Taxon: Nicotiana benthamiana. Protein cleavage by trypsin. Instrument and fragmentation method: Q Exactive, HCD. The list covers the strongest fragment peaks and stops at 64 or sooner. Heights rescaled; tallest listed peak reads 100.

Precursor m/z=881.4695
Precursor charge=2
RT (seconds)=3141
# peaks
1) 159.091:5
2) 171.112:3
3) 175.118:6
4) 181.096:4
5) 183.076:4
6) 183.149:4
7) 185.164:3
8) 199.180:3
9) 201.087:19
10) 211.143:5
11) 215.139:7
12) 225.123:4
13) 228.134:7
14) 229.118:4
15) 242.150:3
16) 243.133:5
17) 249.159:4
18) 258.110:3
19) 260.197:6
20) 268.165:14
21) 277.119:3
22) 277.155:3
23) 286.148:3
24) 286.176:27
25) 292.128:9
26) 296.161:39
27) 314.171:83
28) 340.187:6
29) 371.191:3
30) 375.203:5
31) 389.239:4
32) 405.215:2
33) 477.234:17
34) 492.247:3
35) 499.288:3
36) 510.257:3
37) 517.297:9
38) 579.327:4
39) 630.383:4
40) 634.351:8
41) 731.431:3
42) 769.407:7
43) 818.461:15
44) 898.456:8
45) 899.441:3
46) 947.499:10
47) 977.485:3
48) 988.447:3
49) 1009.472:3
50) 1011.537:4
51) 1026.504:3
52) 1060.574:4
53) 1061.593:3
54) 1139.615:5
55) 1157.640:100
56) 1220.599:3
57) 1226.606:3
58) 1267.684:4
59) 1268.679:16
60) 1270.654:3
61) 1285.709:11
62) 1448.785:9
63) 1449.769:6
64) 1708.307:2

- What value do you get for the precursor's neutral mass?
  With 1.00728 as the proton mass, (m/z − 1.00728) × 2 = 1760.924 Da.

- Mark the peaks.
  260.197 [y2 +LK]; 389.239 [y3 +E]; 517.297 [y4 +Q]; 630.383 [y5 +I]; 731.431 [y6 +T]; 818.461 [y7 +S]; 947.499 [y8 +E]; 1157.640 [y10 +PL]; 579.327 [y10(2+)]; 1285.709 [y11 +Q]; 201.087 [b2 +[Acetyl]-GT]; 314.171 [b3 +L]; 477.234 [b4 +Y]; 499.288 [y4-H2O]; 1267.684 [y11-H2O]; 1268.679 [y11-NH3]; 634.351 [y11-H2O(2+)]; 183.076 [b2-H2O]; 296.161 [b3-H2O]; 286.176 [a3]; 183.149 [int PL-CO]; 211.143 [int PL]; 215.139 [int TL]; 225.123 [int LE-H2O]; 242.150 [int IQ]; 243.133 [int LE]; 249.159 [int LY-CO]; 258.110 [int QE]; 277.155 [int LY]; 292.128 [int YQ]; 340.187 [int PLE]; 371.191 [int IQE]; 405.215 [int LYQ]

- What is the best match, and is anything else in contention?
  [Acetyl]-GTLYQPLESTIQELK
How sure: secure

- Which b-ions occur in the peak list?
  b2, b3 and b4.

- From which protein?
  Omega-hydroxypalmitate O-feruloyl transferase (LOC104241380, A0A1U7XYC0, Nicotiana sylvestris), residues 2 to 16 (shared; other genes: 1).

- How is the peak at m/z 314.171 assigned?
  m/z: 314.171 | Ion: b3 | Description: the first 3 residues (GTL), charge 1+

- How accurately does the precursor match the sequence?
  Taking 881.4671 as the calculated m/z, the error equals +2.7 ppm.